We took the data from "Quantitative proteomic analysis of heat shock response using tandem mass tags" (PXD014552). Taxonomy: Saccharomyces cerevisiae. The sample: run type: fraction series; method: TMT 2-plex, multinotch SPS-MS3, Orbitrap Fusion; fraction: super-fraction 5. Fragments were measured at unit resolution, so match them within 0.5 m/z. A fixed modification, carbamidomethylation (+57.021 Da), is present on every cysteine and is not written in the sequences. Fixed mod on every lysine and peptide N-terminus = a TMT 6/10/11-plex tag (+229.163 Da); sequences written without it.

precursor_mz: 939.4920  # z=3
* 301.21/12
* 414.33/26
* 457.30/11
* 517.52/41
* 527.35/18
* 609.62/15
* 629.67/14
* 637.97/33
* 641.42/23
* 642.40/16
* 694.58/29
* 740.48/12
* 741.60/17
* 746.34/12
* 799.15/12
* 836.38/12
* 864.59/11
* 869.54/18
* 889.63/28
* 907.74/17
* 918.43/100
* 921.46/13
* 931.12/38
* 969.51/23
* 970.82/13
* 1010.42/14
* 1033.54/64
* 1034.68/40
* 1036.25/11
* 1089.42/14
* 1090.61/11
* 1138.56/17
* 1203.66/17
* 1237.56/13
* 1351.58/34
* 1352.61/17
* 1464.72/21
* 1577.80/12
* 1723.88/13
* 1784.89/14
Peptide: unknown